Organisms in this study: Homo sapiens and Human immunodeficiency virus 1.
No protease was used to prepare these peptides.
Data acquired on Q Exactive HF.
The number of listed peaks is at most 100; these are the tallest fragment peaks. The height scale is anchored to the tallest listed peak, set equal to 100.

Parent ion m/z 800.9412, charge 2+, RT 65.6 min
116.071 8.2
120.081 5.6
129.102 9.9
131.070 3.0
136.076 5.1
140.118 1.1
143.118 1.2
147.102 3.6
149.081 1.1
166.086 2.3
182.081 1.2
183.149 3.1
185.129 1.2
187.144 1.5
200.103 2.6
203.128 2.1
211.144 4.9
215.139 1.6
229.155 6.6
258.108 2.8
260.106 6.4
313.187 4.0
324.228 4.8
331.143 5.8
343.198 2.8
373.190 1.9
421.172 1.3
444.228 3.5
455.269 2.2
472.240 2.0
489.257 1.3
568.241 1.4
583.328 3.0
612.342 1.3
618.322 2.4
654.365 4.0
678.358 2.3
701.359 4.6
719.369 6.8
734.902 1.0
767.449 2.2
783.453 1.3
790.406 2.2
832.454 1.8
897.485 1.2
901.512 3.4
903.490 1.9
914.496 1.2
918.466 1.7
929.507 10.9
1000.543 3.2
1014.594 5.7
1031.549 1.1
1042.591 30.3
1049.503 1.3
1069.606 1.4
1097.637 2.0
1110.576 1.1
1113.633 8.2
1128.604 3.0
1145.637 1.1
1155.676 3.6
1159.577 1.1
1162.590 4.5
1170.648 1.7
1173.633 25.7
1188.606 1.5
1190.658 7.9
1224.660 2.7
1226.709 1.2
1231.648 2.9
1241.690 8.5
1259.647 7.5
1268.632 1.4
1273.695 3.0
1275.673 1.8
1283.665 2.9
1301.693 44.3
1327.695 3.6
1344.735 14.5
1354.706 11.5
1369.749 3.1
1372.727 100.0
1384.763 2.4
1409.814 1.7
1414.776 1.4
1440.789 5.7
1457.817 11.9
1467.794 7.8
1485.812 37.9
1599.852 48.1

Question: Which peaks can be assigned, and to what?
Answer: 116.07 is y1; 229.16 is y2; 618.32 is b5; 719.37 is b6; 929.51 is b8; 1042.59 is b9; 1173.63 is b10; 1301.69 is b11; 1372.73 is b12; 1485.81 is b13; 211.14 is y2-H2O; 701.36 is b6-H2O; 1354.71 is b12-H2O; 678.36 is b12-NH3^2+; 1467.79 is b13-H2O; 734.90 is b13-NH3^2+; 901.51 is a8; 1014.59 is a9; 1145.64 is a10; 1273.70 is a11; 1344.74 is a12; 1457.82 is a13; 185.13 is internal-AL; 200.10 is internal-QA; 260.11 is internal-MQ; 313.19 is internal-QAL; 324.23 is internal-PLL; 331.14 is internal-MQA; 373.19 is internal-LMQ; 444.23 is internal-LMQA; 455.27 is internal-PLLM; 583.33 is internal-PLLMQ; 654.37 is internal-PLLMQA

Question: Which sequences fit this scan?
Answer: KMRMATPLLMQALP [0.99]

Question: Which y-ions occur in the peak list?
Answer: y1 and y2.